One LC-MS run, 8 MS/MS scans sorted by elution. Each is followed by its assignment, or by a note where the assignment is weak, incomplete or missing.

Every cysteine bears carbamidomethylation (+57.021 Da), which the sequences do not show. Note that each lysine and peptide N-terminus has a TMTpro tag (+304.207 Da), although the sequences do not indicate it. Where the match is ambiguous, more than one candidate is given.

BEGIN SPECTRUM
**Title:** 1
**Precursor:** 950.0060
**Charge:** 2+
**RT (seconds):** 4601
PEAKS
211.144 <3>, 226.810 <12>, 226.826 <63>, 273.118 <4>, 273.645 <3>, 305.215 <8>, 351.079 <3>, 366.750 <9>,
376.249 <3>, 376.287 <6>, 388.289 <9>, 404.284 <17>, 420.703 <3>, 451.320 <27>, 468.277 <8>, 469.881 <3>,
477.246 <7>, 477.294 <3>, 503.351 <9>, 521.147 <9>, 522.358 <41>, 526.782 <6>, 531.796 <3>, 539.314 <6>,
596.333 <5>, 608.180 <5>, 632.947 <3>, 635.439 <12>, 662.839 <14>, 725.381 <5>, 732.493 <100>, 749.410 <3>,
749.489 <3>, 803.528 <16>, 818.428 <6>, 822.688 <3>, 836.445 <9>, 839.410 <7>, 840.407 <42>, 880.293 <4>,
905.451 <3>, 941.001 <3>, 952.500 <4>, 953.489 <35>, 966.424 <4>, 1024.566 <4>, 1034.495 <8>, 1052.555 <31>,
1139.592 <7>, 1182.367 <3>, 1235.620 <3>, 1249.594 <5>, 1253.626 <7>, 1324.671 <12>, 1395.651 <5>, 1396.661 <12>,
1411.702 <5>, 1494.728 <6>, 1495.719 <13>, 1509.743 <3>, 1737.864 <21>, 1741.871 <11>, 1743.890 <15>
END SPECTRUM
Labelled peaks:
818.428 → y8
905.451 → y9 +S
1034.495 → y10 +E
1395.651 → y13 +FVD
1494.728 → y14 +V
404.284 → b1 +V
503.351 → b2 +V
749.489 → b4 +FV
376.287 → a1
941.001 → prec-NH3(2+)
305.215 → whole tag
1396.661 → y13 13C
1495.719 → y14 13C
Possible peptides:
- VVFVDESPMAVASSR via the M+1 peak (confidence 0.80)

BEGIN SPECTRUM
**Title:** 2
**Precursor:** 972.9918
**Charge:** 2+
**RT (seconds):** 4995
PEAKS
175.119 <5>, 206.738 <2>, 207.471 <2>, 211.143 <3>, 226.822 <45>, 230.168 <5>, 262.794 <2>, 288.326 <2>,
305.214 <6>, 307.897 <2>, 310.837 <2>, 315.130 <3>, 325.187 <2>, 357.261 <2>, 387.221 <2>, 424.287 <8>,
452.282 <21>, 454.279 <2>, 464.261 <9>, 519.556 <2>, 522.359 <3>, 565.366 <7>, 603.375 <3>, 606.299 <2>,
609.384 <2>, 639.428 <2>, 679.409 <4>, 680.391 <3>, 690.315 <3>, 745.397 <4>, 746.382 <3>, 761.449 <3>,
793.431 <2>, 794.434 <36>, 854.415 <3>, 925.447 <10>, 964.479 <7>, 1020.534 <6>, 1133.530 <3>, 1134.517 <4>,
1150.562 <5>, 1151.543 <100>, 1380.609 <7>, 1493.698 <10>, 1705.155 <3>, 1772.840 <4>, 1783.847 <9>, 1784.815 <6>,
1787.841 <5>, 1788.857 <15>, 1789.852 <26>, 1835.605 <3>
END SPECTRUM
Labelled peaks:
175.119 → y1 +R
464.261 → y4 +AFA
854.415 → y7 +FNE
925.447 → y8 +A
1151.543 → y10 +PQ[Deamidated]
1380.609 → y12 +ND
1493.698 → y13 +L
452.282 → b1 +F
565.366 → b2 +L
679.409 → b3 +N
794.434 → b4 +D
1020.534 → b6 +PQ[Deamidated]
690.315 → y6-NH3
1133.530 → y10-H2O
1134.517 → y10-NH3
424.287 → a1
964.479 → prec-NH3(2+)
315.130 → internal-NEA
305.214 → whole tag
Possible peptides:
- FLNDPQ[Deamidated]AFNEAFAR (confidence 0.98)

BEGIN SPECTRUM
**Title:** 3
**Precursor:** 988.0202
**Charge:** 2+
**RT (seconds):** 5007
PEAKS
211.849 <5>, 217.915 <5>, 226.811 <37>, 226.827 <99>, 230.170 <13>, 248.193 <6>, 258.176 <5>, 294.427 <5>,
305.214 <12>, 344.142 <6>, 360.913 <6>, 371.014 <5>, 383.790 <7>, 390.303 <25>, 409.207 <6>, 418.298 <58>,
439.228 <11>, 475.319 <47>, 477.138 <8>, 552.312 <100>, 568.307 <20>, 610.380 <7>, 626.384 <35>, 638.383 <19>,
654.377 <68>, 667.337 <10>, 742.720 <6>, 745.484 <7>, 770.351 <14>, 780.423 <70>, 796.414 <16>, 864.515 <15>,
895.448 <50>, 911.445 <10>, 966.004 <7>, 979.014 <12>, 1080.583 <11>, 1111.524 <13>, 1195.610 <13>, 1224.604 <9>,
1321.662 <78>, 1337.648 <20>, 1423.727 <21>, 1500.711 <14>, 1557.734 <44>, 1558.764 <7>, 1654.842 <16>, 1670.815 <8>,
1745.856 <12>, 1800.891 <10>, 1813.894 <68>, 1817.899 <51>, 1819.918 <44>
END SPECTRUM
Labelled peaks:
439.228 → y3 +YTR
552.312 → y4 +I
667.337 → y5 +D
780.423 → y6 +L
895.448 → y7 +D
1111.524 → y9 +TD
1224.604 → y10 +I
1337.648 → y11 +P[Oxidation]
1500.711 → y12 +Y
1557.734 → y13 +G
418.298 → b1 +L
475.319 → b2 +G
638.383 → b3 +Y
864.515 → b5 +P[Oxidation]I
1080.583 → b7 +TD
1195.610 → b8 +D
1423.727 → b10 +LD
1800.891 → b13 +IYT
390.303 → a1
610.380 → a3
979.014 → prec-H2O(2+)
344.142 → internal-DDL
305.214 → whole tag
Possible peptides:
- LGYP[Oxidation]ITDDLDIYTR (confidence 0.65)

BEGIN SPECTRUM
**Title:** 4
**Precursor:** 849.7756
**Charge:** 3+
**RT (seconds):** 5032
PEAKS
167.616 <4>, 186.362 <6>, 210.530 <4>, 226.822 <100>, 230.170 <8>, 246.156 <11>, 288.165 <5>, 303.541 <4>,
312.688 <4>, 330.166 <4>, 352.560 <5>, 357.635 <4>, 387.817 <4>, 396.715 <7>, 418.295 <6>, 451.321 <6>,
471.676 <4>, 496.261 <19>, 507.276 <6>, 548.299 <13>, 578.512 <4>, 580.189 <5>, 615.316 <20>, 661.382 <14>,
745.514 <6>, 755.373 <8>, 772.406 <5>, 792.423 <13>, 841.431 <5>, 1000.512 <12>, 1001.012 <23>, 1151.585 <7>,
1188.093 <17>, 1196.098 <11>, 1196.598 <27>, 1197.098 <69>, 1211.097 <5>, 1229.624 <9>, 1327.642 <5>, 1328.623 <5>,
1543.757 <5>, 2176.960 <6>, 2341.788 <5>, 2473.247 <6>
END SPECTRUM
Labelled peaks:
246.156 → y2 +AR
772.406 → y7
507.276 → y9(2+) +LQ
1229.624 → y11 +SE
615.316 → y11(2+)
1000.512 → y18(2+)
548.299 → b3 +GAD
661.382 → b4 +L
792.423 → b5 +M
1151.585 → b19(2+)
755.373 → y7-NH3
330.166 → internal-SEL
1001.012 → y18(2+) 13C
Possible peptides:
- GADLMQALVDSELQPSRGQ[Deamidated]AR (confidence 0.85)

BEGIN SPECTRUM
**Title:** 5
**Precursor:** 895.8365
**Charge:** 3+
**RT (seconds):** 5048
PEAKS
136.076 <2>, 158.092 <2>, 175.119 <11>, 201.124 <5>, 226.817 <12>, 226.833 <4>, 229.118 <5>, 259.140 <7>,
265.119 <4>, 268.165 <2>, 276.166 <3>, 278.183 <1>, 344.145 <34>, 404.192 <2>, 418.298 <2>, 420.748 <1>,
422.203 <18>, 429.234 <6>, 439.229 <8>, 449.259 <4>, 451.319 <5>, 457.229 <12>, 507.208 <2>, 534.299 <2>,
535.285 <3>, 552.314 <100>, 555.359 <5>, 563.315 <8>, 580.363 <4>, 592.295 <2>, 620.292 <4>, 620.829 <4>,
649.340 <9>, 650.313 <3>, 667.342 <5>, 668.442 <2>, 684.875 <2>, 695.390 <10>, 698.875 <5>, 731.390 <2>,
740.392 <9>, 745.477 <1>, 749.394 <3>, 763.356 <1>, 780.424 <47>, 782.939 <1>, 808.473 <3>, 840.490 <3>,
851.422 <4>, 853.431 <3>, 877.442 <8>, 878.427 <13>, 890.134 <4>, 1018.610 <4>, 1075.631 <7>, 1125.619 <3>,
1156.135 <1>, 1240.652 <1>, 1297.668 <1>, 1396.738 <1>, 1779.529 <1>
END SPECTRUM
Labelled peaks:
451.319 → y1 +K
580.363 → y2 +E
695.390 → y3 +D
808.473 → y4 +I
1018.610 → y6 +PL
1075.631 → y7 +G
418.298 → b1 +L
555.359 → b2 +H
278.183 → b2(2+)
668.442 → b3 +I
840.490 → b5 +GD
420.748 → b5(2+)
449.259 → b6(2+) +G
1125.619 → b8 +LD
563.315 → b8(2+)
1240.652 → b9 +N[Deamidated]
620.829 → b9(2+)
1297.668 → b10 +G
649.340 → b10(2+)
1396.738 → b11 +V
698.875 → b11(2+)
749.394 → b12(2+) +T
740.392 → b12-H2O(2+)
268.165 → internal-IGP
344.145 → internal-LDN[Deamidated]
Possible peptides:
- LHIGDGLDN[Deamidated]GVTIGPLIDEK (confidence 0.99)

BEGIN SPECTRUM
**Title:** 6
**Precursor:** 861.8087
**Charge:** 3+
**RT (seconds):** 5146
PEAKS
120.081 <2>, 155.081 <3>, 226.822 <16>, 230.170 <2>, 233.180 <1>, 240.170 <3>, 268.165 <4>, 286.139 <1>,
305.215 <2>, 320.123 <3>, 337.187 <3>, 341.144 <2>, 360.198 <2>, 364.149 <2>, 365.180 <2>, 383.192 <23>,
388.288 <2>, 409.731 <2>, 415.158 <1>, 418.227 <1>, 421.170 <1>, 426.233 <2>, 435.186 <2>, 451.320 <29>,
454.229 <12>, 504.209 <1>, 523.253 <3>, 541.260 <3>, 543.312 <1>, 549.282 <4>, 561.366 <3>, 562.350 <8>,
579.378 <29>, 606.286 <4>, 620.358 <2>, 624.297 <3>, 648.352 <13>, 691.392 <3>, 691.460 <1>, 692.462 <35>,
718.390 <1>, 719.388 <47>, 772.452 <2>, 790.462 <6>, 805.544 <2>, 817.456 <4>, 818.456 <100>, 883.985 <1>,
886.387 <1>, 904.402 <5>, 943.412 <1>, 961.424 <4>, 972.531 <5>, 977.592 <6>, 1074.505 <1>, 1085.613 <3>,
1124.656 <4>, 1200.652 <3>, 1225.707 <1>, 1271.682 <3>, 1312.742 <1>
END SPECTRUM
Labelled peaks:
451.320 → y1 +K
579.378 → y2 +Q
692.462 → y3 +I
805.544 → y4 +I
977.592 → y6 +DG
1124.656 → y7 +F
1225.707 → y8 +T
1312.742 → y9 +S
549.282 → b2 +S[Formyl]E
648.352 → b3 +V
719.388 → b4 +A
818.456 → b5 +V
972.531 → b7 +PG
1085.613 → b8 +I
1200.652 → b9 +D
1271.682 → b10 +A
561.366 → y2-H2O
562.350 → y2-NH3
620.358 → a3
691.392 → a4
790.462 → a5
155.081 → internal-PG
268.165 → internal-AVP
286.139 → internal-GID
320.123 → internal-FDG
364.149 → internal-TFD
383.192 → internal-PGID
421.170 → internal-TFDG
454.229 → internal-PGIDA
541.260 → internal-PGIDAS
120.081 → imm(F)
305.215 → whole tag
Possible peptides:
- S[Formyl]EVAVPGIDASTFDGIIQK (confidence 0.90)

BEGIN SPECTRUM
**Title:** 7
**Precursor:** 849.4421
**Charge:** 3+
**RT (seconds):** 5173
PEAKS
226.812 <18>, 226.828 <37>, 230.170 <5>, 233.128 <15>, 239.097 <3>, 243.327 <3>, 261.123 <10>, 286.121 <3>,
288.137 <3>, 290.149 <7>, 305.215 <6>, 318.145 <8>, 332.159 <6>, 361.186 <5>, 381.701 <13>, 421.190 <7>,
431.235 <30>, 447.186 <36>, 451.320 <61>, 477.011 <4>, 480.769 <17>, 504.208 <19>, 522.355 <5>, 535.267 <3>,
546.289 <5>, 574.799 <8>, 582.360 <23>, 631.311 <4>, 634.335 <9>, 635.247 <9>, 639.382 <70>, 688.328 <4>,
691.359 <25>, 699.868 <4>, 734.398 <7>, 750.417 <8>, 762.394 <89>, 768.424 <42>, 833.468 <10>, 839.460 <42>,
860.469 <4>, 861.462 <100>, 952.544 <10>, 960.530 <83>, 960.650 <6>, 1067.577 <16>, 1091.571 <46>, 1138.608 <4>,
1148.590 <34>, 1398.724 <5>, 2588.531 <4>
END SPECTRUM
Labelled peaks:
451.320 → y1 +K
582.360 → y2 +M
639.382 → y3 +G
768.424 → y4 +E
839.460 → y5 +A
952.544 → y6 +L
1067.577 → y7 +D
1138.608 → y8 +A
1398.724 → y10 +PY
699.868 → y10(2+)
535.267 → b2 +DS[Formyl]
634.335 → b3 +V
691.359 → b4 +G
762.394 → b5 +A
861.462 → b6 +V
960.530 → b7 +V
1091.571 → b8 +M
1148.590 → b9 +G
750.417 → y4-H2O
734.398 → a5
833.468 → a6
233.128 → internal-PY-CO
261.123 → internal-PY
286.121 → internal-MGP
288.137 → internal-VMG
318.145 → internal-GPY
332.159 → internal-PYA
447.186 → internal-PYAD
631.311 → internal-PYADLA
305.215 → whole tag
Possible peptides:
- DS[Formyl]VGAVVMGPYADLAEGMK (confidence 0.90)

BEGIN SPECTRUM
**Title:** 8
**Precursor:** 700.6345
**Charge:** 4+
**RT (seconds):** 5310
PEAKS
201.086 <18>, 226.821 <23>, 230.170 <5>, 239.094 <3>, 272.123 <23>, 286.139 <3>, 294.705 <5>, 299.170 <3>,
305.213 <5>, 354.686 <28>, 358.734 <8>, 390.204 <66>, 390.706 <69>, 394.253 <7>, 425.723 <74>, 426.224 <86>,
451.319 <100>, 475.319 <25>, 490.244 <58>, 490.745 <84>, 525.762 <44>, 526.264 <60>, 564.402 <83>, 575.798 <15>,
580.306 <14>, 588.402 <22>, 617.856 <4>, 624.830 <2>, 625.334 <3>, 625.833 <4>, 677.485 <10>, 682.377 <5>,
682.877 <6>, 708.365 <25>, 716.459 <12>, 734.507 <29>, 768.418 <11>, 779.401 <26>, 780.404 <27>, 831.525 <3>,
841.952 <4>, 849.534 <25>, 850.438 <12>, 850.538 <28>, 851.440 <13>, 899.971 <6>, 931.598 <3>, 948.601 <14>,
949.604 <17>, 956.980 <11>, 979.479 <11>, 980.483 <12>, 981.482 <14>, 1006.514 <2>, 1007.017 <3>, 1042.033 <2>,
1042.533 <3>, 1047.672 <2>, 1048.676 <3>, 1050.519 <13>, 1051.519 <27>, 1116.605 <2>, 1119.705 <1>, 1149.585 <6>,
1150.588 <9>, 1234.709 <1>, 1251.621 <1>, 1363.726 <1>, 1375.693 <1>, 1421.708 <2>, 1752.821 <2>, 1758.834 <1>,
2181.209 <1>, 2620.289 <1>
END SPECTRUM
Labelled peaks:
1234.709 → y8
617.856 → y8(2+)
682.377 → y9(2+) +E
768.418 → y11(2+) +TA
841.952 → y12(2+) +F
956.980 → y14(2+) +DD
1006.514 → y15(2+) +V
1042.033 → y16(2+) +A
475.319 → b2 +GL
588.402 → b3 +L
716.459 → b4 +Q
305.213 → whole tag
682.877 → y9(2+) 13C
1007.017 → y15(2+) 13C
1042.533 → y16(2+) 13C
Possible peptides:
- GLLQAVDDFTAEAQLDKAER via the M+1 peak (confidence 0.90)

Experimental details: Protease for the digest: trypsin. Instrument | Orbitrap Fusion Lumos.